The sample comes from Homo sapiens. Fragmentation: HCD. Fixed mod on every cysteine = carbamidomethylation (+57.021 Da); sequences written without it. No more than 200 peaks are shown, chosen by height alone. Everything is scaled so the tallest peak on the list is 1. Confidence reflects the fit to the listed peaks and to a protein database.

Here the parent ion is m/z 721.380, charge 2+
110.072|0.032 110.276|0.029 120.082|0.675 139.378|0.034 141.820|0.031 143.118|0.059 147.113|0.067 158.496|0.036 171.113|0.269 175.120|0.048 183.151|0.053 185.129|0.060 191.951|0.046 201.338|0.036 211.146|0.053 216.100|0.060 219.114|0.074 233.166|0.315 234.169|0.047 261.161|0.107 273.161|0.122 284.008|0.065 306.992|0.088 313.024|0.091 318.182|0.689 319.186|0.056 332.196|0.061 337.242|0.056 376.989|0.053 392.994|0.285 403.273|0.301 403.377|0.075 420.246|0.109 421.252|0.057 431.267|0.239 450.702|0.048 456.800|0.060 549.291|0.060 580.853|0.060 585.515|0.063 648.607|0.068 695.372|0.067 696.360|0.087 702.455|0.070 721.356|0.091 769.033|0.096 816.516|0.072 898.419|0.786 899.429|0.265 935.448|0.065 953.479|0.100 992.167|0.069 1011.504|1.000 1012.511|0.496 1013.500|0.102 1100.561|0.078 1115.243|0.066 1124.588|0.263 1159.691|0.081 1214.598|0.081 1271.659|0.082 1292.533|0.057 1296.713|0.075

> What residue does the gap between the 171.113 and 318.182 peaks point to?
Difference 147.069, in line with phenylalanine (F) (residue mass 147.068).

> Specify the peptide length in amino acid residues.
Length: 13 residues.

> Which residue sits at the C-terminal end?
K (lysine).

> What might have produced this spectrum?
VAFIISDFESVSK (0.90)

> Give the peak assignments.
ion	m/z
y9	1011.504
y8	898.419
b3	318.182
immonium F	120.082
y9 isotope	1012.511
FI-CO internal	233.166
a4	403.273
b2	171.113
y8 isotope	899.429
y10	1124.588
b4	431.267
y4	420.246
FI internal	261.161
y6	696.360
y11	1271.659
AF internal	219.114
y1	147.113
AFI internal	332.196
y5	549.291
a2	143.118
y4 isotope	421.252
b3 isotope	319.186
FI-CO internal isotope	234.169

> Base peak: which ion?
The signal at m/z 1011.504 corresponds to y9, namely the last 9 residues (ISDFESVSK), charge 1+.

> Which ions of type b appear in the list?
b2, b3 and b4.